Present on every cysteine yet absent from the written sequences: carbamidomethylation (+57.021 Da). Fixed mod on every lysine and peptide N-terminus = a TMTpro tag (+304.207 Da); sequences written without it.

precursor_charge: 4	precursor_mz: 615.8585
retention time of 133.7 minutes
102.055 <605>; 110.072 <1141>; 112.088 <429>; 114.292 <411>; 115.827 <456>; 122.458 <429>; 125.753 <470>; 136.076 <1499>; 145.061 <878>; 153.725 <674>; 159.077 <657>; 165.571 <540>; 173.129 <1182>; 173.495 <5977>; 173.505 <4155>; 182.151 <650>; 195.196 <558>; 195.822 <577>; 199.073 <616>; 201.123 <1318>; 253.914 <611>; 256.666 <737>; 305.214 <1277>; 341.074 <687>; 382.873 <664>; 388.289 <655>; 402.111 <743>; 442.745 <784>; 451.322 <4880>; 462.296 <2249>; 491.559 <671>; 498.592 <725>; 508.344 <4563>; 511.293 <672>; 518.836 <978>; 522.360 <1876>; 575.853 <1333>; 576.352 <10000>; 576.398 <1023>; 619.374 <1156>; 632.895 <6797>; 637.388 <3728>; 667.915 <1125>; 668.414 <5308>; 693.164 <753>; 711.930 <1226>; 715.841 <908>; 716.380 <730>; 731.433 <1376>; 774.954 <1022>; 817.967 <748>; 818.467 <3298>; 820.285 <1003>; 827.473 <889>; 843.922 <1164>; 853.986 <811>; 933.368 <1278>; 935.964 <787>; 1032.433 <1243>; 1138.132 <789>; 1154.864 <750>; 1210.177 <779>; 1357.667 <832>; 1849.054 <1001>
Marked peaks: {"imm. E": 102.055, "int SG": 145.061, "int AS": 159.077, "intact tag": 305.214, "y1": 451.322, "b3^2+": 462.296, "y2": 508.344, "b4^2+": 518.836, "b5^2+": 576.352, "y3-H2O": 619.374, "b6^2+": 632.895, "y3": 637.388, "b7^2+": 668.414, "b8^2+": 711.930, "b9-H2O^2+": 731.433, "b10-H2O^2+": 774.954, "b11-H2O^2+": 818.467, "b11^2+": 827.473, "b12-H2O^2+": 853.986}
What it could be: {"KADIDLASGSSAVEGK": "confident"}
Chemical formula: C88[13C]21H185N21[15N]6O35
Calculated monoisotopic mass: 2459.4053 Da
Precursor error: -0.2 ppm
Bond coverage: 10 of 15
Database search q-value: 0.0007
Measured neutral mass: 2459.405 Da
Residues whose order the peaks leave open: K1-D3, G9-S11, A12-V13

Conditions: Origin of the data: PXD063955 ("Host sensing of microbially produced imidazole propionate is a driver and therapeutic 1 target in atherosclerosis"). Source organism: Mus musculus. Digested with trypsin. Which instrument and fragmentation? Orbitrap Fusion and HCD.